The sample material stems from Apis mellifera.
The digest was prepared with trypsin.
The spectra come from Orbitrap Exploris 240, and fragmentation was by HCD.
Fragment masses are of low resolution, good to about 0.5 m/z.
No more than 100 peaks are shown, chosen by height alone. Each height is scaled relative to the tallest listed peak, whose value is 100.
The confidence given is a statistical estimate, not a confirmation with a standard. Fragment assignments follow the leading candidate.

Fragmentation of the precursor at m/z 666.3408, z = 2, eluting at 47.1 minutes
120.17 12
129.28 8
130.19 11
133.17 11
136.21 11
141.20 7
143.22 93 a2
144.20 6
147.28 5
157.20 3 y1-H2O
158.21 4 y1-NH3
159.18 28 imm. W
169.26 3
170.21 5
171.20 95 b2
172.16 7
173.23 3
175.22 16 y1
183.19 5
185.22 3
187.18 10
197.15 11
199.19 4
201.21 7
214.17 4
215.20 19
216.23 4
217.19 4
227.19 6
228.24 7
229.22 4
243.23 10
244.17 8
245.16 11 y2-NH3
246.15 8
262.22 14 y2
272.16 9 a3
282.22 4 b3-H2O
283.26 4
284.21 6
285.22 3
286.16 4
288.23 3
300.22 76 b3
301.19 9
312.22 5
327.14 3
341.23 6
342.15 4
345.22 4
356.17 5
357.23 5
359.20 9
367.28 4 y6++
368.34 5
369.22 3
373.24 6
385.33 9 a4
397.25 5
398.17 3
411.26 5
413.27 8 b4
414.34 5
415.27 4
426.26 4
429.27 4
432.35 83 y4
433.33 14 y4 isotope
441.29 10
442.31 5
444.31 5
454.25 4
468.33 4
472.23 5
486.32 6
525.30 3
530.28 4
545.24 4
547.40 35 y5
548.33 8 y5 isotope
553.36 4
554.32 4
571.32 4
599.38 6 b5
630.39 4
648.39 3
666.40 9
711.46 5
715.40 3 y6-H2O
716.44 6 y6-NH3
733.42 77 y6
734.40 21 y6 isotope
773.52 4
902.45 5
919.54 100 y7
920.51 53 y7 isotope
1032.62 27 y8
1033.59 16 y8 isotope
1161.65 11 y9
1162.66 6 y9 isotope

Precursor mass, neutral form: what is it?
The neutral mass is 1330.667 Da, from (m/z − 1.00728) × 2.

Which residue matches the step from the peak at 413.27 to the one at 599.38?
gap=186.11; residue=tryptophan (W); residue mass=186.08

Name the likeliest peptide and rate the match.
GLEIWWDGISR
How sure: 99%
Other candidates: none

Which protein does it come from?
Hemocytin isoform X1 (LOC411597, A0A7M7GRN2), residues 876 to 886.